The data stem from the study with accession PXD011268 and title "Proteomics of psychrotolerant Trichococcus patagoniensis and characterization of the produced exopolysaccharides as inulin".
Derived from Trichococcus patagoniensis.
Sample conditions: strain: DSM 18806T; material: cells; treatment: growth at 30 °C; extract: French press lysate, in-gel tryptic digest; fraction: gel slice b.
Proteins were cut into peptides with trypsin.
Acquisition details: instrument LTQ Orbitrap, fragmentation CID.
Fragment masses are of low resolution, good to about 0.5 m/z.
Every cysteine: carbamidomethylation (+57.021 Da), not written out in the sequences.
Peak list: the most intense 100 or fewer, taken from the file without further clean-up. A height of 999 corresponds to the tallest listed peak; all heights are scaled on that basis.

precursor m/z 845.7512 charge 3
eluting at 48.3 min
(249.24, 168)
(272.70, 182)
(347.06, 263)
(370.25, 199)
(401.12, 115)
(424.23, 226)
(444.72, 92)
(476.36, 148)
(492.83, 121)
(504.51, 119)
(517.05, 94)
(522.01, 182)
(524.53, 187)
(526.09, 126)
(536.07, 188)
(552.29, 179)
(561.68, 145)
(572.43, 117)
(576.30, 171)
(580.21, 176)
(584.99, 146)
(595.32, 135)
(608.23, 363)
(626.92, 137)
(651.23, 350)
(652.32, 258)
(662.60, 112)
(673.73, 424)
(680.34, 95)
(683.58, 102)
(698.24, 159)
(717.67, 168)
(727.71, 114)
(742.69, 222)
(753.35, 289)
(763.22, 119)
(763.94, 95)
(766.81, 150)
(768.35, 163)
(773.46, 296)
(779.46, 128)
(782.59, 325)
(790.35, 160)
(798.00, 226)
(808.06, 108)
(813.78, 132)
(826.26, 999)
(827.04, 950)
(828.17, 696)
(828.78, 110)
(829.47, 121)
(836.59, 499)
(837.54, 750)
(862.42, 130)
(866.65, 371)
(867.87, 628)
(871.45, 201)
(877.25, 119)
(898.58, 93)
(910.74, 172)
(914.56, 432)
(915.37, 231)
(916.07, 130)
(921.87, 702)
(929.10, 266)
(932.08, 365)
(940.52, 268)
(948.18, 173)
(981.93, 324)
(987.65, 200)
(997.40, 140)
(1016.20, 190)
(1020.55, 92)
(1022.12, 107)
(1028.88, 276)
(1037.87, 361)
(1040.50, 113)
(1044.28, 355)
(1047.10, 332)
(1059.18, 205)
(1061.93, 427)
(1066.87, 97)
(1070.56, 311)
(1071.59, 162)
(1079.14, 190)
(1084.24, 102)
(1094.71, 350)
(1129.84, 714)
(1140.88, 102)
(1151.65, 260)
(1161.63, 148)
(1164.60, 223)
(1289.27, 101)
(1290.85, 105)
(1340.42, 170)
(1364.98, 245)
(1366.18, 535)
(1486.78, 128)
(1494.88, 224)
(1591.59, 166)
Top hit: ERYISEYDLPEYDAMVLTLSK (confidence 90%)
Modified residues: none; Precursor mass error: +2.6 ppm; Share of listed intensity explained: 12%; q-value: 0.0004; Order taken from the database: E1-Y3, S5-Y7, D8-E11, Y12-D13, A14-T18, L19-K21
What each peak is: y3 (347.06) | y8 (862.42) | y14++ (798.00) | y17++ (987.65) | y18++ (1044.28) | b11++ (698.24) | b13++ (837.54) | b18++ (1094.71) | y7-H2O (773.46) | b19++ or b9-H2O (1151.65)